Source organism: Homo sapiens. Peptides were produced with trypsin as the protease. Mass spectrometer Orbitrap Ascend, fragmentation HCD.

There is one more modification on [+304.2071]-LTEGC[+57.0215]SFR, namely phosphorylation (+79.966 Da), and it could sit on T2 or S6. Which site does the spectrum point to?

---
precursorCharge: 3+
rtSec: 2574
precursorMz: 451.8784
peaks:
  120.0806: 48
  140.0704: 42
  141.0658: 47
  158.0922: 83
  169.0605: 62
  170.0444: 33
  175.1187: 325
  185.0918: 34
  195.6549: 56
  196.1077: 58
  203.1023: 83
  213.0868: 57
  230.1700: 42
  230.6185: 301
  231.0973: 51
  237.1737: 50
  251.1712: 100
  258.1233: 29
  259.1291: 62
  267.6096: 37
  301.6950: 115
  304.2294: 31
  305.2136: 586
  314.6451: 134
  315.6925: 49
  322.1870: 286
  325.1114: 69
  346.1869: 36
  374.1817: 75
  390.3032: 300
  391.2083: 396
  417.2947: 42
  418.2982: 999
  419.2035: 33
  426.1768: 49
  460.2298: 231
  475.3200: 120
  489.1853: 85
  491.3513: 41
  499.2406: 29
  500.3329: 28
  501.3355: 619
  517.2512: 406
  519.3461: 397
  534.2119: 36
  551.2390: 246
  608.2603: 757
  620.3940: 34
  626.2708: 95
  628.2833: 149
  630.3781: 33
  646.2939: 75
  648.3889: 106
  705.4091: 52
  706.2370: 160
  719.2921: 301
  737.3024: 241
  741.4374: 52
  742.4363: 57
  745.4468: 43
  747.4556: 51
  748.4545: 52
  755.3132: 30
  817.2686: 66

The modified residue is S6: [+304.2071]-LTEGC[+57.0215]S[+79.9663]FR. Supporting ion data: b2 at 519.3461, b3 at 648.3889 and y5 at 706.2370. Fit: S6, not T2.

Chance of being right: 99%
Labelled peaks:
y1 175.1187
y2 322.1870
y3 489.1853
y4 2+ 325.1114
y5 706.2370
b1 418.2982
b2 519.3461
b3 648.3889
b4 705.4091
y1-NH3 158.0922
y3-H3PO4 391.2083
y3-H3PO4 2+ 196.1077
y4-H3PO4 551.2390
y5-H3PO4 608.2603
y6-H3PO4 737.3024
y6-H2O 817.2686
b2-H2O 501.3355
b3-H2O 630.3781
a1 390.3032
a2 491.3513
a3 620.3940
int TE-CO 203.1023
int TE-H2O 213.0868
int TE 231.0973
immonium F 120.0806
tag ion 305.2136